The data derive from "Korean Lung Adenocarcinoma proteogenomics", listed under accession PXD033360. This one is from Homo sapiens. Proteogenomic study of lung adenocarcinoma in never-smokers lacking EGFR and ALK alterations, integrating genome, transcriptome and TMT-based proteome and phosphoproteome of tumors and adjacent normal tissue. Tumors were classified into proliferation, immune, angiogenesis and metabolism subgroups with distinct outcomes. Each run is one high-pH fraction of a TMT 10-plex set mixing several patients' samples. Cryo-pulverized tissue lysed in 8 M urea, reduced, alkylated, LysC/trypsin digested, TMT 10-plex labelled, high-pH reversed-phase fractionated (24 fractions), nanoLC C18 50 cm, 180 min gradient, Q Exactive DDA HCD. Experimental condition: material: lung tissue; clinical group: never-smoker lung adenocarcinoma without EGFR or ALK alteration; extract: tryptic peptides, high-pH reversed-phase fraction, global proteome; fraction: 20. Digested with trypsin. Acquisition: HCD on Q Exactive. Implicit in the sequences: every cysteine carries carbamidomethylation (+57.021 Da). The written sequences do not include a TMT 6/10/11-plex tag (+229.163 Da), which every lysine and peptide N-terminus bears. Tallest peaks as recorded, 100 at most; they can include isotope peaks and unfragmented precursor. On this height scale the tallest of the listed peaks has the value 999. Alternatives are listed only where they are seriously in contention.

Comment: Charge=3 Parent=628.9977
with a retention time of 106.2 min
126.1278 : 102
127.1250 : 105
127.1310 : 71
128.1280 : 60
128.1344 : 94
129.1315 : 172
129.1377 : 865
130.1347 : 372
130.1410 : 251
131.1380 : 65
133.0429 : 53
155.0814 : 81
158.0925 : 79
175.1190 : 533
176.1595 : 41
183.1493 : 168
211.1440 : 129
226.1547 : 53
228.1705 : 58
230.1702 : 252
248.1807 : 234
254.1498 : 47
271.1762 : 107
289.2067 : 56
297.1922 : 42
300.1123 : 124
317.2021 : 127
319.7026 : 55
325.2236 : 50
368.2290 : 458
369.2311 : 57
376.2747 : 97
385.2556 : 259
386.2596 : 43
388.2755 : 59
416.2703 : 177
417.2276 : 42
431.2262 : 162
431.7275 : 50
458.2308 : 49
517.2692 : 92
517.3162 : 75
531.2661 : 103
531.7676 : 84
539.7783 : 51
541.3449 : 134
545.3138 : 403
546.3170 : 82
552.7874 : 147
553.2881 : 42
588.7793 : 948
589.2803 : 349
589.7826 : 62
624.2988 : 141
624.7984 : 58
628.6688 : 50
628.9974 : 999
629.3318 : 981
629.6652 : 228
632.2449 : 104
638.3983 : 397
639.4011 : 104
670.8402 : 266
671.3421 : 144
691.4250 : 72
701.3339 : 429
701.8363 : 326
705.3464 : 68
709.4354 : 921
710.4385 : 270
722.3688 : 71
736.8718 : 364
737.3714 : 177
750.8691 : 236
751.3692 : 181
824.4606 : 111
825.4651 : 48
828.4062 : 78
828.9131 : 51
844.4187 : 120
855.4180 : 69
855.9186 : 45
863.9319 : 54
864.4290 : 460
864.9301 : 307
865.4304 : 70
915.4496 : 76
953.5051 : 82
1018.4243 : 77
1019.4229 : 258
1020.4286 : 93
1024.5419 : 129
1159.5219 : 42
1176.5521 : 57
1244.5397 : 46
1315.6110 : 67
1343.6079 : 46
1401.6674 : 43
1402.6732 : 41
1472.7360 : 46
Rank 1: SVECRAEDAPGVPLR
How sure: high, 99%
Not ruled out: n/a
Chemical formula: C76[13C]4H134N23[15N]O26S
Mass error: -0.7 ppm
Backbone bonds with an ion: 13 of 14
Protein: Mucin-5AC (MUC5AC, P98088)
Position in protein: 1426-1440
Assignments: p 3+ (628.9974), p 3+ 13C (629.3318), b8 2+ (588.7793), y7 (709.4354), reporter (129.1377), y1 (175.1190), y3-NH3 (368.2290), b11 2+ (701.3339), b3 (545.3138), y6 (638.3983), reporter (130.1347), b8 2+ 13C (589.2803), b11 2+ 13C (701.8363), y7 13C (710.4385), y12 2+ (670.8402), y3 (385.2556), cleaved tag (230.1702), reporter (130.1410), b12 2+ (750.8691), p 3+ 13C2 (629.6652), b12 2+ 13C (751.3692), b2 (416.2703), reporter (129.1315), int PL-CO (183.1493), b5 2+ (431.2262), y12 2+ 13C (671.3421), b9 2+ (624.2988), y5 (541.3449), int PL (211.1440), y10 (1024.5419), b1 (317.2021), b5-NH3 (844.4187), y8 (824.4606), y5 2+ (271.1762), reporter (127.1250), y6 13C (639.4011), b7 2+ (531.2661), reporter (126.1278), reporter (128.1344), b7 2+ 13C (531.7676), b3 13C (546.3170), y9 (953.5051), int PG (155.0814), y1-NH3 (158.0925), b6-NH3 (915.4496), a3 (517.3162), reporter (127.1310), b4 (705.3464), reporter (131.1380), b8 2+ 13C2 (589.7826), reporter (128.1280), a2 (388.2755), b9 2+ 13C (624.7984), y3-NH3 13C (369.2311), b8 (1176.5521), a1 (289.2067), y6 2+ (319.7026), C(cam) immonium (133.0429), b5 2+ 13C (431.7275), b6-NH3 2+ (458.2308), y8 13C (825.4651), int PGV (254.1498), y3 13C (386.2596), b11 (1401.6674), b8-NH3 (1159.5219), b11 13C (1402.6732)